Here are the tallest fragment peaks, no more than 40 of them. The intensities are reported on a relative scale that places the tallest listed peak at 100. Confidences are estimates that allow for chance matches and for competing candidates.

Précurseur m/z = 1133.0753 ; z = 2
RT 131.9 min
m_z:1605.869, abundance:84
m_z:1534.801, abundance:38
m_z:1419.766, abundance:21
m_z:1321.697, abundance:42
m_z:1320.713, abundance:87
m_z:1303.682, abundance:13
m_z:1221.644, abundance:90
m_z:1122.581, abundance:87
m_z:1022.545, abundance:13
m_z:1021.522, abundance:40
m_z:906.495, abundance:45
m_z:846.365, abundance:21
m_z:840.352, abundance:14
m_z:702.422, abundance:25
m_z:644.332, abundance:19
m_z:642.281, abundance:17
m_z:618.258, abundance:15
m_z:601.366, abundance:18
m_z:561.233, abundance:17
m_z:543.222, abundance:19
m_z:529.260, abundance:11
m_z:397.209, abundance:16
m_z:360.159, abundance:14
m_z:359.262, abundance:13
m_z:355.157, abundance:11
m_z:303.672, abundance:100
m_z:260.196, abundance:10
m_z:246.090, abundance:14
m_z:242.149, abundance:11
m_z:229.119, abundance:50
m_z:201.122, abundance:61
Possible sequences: {"DLMNSVADVVVTDGFTGNAVLK": 0.99}
Mods: none
Chemical formula: C98H161N25O34S
Precursor error: +0.1 ppm
Intensity explained: 76%
Bond coverage: 15 of 21
Neutral mass: 2264.136 Da
Residues the ladder does not order: D1-L2, N4-S5, G14-F15, G17-A19, L21-K22
Matched peaks:
y12: 1221.644
y11: 1122.581
y13: 1320.713
y16: 1605.869
a2: 201.122
b2: 229.119
y9: 906.495
y10: 1021.522
y15: 1534.801
y7: 702.422
b8: 846.365
y14: 1419.766
b5-H2O: 543.222
y6: 601.366
b6-H2O: 642.281
b5: 561.233
int(MN): 246.090
b3: 360.159
y3: 359.262
y13-NH3: 1303.682
y2: 260.196

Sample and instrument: The analysed material came from Streptococcus mutans serotype C. Sample details: material: cytoplasmic membrane; medium: Terleckyj defined medium; genotype: wild type. Protein cleavage by trypsin. The data come from Q Exactive HF.